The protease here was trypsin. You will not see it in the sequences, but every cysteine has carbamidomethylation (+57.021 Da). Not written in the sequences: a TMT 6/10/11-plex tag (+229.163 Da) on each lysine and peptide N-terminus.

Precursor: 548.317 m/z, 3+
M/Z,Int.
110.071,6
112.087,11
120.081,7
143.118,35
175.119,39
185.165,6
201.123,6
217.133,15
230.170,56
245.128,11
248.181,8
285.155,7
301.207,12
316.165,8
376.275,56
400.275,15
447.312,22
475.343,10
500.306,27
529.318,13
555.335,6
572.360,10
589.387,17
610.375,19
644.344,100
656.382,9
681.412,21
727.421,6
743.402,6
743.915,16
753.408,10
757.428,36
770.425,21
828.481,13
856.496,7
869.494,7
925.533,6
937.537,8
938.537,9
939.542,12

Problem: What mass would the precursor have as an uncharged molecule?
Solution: (m/z − 1.00728) × 3 = 1641.929 Da.

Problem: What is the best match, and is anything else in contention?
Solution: AVEDLVNTQIRR
Estimated confidence: 99%

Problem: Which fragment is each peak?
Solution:
immonium R-17: 112.087
y1: 175.119
whole tag: 230.170
b1: 301.207
b2: 400.275
y8^2: 500.306
b3: 529.318
y4-17: 555.335
y4: 572.360
b4: 644.344
y5-17: 656.382
b5: 757.428
y6-17: 770.425
b6: 856.496
y7-17: 869.494

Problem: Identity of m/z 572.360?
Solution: Assignment for m/z 572.360: y4, i.e. the last 4 residues (QIRR), charge 1+.

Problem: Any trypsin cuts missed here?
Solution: No cut occurred after R11, so the count is 1.

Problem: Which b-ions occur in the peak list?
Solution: b1, b2, b3, b4, b5 and b6.

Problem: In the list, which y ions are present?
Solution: y1, y4 and y8.